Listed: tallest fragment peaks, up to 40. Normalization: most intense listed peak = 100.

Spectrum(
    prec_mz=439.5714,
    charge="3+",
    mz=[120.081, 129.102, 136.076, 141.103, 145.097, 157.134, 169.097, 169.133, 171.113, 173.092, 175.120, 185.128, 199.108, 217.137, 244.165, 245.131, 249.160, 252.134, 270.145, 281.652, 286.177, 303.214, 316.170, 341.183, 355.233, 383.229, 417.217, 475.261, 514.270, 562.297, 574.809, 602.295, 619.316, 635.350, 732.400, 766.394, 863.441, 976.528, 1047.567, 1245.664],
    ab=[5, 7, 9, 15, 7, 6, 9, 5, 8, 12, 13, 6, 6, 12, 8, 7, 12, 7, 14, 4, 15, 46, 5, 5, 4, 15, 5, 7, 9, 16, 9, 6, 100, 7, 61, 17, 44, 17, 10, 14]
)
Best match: APTALMLGSGDKR
Assignment confidence: 99%
Chemical formula: C55H97N17O18S
Theoretical neutral mass: 1315.6918 Da
Precursor error: +0.4 ppm
Residues the ladder does not order: G10-D11
Assigned peaks:
| m/z | ion |
|---|---|
| 175.120 | y1 |
| 303.214 | y2 |
| 475.261 | y4 |
| 562.297 | y5 |
| 281.652 | y5^2+ |
| 619.316 | y6 |
| 732.400 | y7 |
| 863.441 | y8 |
| 976.528 | y9 |
| 1047.567 | y10 |
| 574.809 | y11^2+ |
| 1245.664 | y12 |
| 169.097 | b2 |
| 270.145 | b3 |
| 341.183 | b4 |
| 602.295 | y6-17 |
| 252.134 | b3-18 |
| 141.103 | a2 |
| 145.097 | internal TA-28 |
| 157.134 | internal AL-28 |
| 171.113 | internal LG |
| 173.092 | internal TA |
| 185.128 | internal AL |
| 199.108 | internal PT |
| 217.137 | internal LM-28 |
| 245.131 | internal LM |
| 286.177 | internal TAL |
| 316.170 | internal ALM |
| 383.229 | internal PTAL |
| 417.217 | internal TALM |
| 514.270 | internal PTALM |

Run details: The study covers Spodoptera frugiperda and Trichoplusia ni. Sample conditions: strain: High Five; material: cells; extract: tryptic peptides, high pH reversed-phase prefractionated; method: MaxQuant Andromeda peak list, HCD FTMS. Proteins were subjected to digestion with trypsin. The peak lists were processed by MaxQuant, which moves fragments of known charge to their 1+ m/z.